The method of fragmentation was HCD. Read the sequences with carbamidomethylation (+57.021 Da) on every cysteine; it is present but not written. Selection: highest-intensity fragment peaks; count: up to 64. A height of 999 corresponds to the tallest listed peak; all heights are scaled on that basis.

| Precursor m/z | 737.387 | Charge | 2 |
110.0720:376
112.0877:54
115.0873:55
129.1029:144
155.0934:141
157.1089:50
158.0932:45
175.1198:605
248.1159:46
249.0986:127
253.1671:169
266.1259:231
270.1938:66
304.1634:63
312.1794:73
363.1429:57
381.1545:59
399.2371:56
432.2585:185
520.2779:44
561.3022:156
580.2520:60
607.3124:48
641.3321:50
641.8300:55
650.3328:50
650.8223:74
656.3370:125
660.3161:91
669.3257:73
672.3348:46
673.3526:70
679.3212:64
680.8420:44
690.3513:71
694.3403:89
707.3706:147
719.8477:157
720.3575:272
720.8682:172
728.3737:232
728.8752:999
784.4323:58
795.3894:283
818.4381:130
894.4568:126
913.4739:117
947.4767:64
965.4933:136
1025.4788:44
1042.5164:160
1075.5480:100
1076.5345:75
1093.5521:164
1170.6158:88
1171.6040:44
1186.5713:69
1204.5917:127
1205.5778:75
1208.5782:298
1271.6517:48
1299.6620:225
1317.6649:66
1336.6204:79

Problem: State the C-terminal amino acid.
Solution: R, arginine.

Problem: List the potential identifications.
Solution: RLEEQTRQ(+0.98)KER
Reliability: fairly confident, 90%

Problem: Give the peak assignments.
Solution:
- y1, 175.1198
- y2, 304.1634
- y3, 432.2585
- y4, 561.3022
- y6, 818.4381
- y8, 1075.5480
- y9, 1204.5917
- y10, 1317.6649
- b2, 270.1938
- b3, 399.2371
- b5, 656.3370
- b7, 913.4739
- b8, 1042.5164
- b9, 1170.6158
- b10, 1299.6620
- b10^2, 650.3328
- y1-H2O, 157.1089
- y1-NH3, 158.0932
- y9-H2O, 1186.5713
- y10-NH3^2, 650.8223
- b2-NH3, 253.1671
- b10-H2O^2, 641.3321
- b10-NH3^2, 641.8300
- prec-H2O^2, 728.3737
- prec-NH3^2, 728.8752
- immonium R-NH3, 112.0877

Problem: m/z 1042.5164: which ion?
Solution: The annotation at m/z 1042.5164 is b8, which stands for the first 8 residues (RLEEQTRQ), charge 1+.

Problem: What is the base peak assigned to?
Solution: m/z 728.8752 represents prec-NH3^2, namely the whole peptide after loss of ammonia.